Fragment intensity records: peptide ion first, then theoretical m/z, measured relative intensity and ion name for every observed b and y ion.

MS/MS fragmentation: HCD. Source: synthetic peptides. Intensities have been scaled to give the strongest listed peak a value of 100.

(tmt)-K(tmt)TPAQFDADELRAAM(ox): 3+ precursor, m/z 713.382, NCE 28
166.053=26% y1+
237.090=13% y2+
294.218=11% b1++
308.127=6% y3+
344.742=37% b2++
428.786=37% b4++
464.229=3% y4+
492.816=80% b5++
566.350=28% b6++
577.313=33% y5+
587.428=7% b1+
623.863=100% b7++
659.382=31% b8++
688.476=9% b2+
706.355=28% y6+
716.895=71% b9++
725.835=3% y13++
781.417=46% b10++
821.382=6% y7+
856.566=2% b4+
892.419=17% y8+
1007.446=9% y9+
1154.515=8% y10+
1282.573=3% y11+

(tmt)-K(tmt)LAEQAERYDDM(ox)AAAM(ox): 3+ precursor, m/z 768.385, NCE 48
166.053=100% y1+
237.090=30% y2+
294.218=24% b1++
350.760=17% b2++
386.278=18% b3++
450.800=33% b4++
514.829=41% b5++
550.347=29% b6++
587.428=27% b1+
614.869=26% b7++
692.919=5% b8++
700.512=10% b2+
771.549=6% b3+
831.964=15% b10++
889.478=20% b11++
900.592=14% b4+
1028.651=7% b5+
1099.688=4% b6+
1228.730=6% b7+

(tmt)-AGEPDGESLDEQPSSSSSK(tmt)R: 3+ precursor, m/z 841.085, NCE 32
487.271=60% b3+
532.799=60% y8++
596.828=40% y9++
661.349=100% y10++
699.351=60% b5+
885.415=40% b7+
911.953=80% y15++
1017.992=60% y17++
1064.590=60% y8+
1200.558=40% b10+

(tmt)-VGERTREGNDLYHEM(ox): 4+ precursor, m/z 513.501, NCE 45
166.053=8% y1+
295.096=1% y2+
310.189=1% b6+++
329.239=3% b1+
336.206=2% b4++
386.260=2% b2+
410.225=4% b9+++
432.155=2% y3+
448.567=100% b10+++
464.780=1% b6++
486.262=9% b11+++
515.303=3% b3+
540.616=5% b12+++
557.812=1% b8++
614.833=3% b9++
672.347=24% b10++
728.889=3% b11++

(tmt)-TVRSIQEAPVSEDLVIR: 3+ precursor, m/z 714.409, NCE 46
175.119=100% y1+
288.203=15% y2+
293.697=20% b3++
331.218=31% b1+
337.213=11% b4++
387.271=10% y3+
393.755=5% b5++
430.286=19% b2+
457.785=30% b6++
500.355=94% y4+
522.306=66% b7++
557.825=38% b8++
586.387=4% b3+
606.351=25% b9++
615.382=17% y5+
655.885=15% b10++
699.401=9% b11++
744.425=7% y6+
821.436=25% b13++
831.457=28% y7+
914.562=5% b6+
930.525=14% y8+
1027.578=34% y9+
1043.605=19% b7+
1098.615=13% y10+
1114.642=13% b8+

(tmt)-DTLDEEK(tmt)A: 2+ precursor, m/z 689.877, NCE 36
345.197=75% b1+
446.245=29% b2+
447.313=40% y2+
559.329=21% b3+
576.355=32% y3+
645.353=37% b7++
674.356=100% b4+
705.398=67% y4+
803.398=28% b5+
820.425=29% y5+
932.441=30% b6+
933.509=21% y6+
1034.557=31% y7+

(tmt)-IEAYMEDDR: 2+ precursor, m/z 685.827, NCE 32
175.119=55% y1+
290.146=100% y2+
343.254=17% b1+
405.173=9% y3+
472.297=23% b2+
543.334=20% b3+
665.256=2% y5+
706.397=27% b4+
828.319=5% y6+
837.438=18% b5+
899.356=15% y7+
966.480=14% b6+
1028.399=20% y8+
1081.507=53% b7+
1196.534=21% b8+

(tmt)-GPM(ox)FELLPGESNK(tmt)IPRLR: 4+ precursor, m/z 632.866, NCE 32
175.119=2% y1+
287.192=2% b1+
404.929=3% y8+++
499.302=46% y11+++
531.280=13% b3+
536.996=7% y12+++
541.357=1% y4+
574.691=3% y13+++
606.891=3% y8++
671.412=2% y9++
678.348=7% b4+
699.923=5% y10++
748.449=100% y11++
804.991=8% y12++
807.391=15% b5+
861.533=5% y13++
920.475=12% b6+
926.054=1% y14++
1033.559=3% b7+

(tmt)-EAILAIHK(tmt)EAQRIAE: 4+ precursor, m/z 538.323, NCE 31
148.060=5% y1+
219.098=2% y2+
359.213=3% b1+
430.250=14% b2+
437.584=54% y9+++
445.624=30% b8+++
475.279=16% y10+++
488.638=16% b9+++
489.303=21% b7++
498.958=10% y11+++
512.317=9% b10+++
536.653=10% y12+++
543.334=46% b3+
555.003=2% b11+++
587.343=70% y8++
598.026=3% y14+++
607.037=1% b12+++
616.341=7% y5+
644.731=2% b13+++
655.873=100% y9++
668.410=5% b14+++
687.378=8% y6+
712.415=28% y10++
727.455=47% b5+
747.933=28% y11++
804.475=8% y12++
816.421=16% y7+
840.539=19% b6+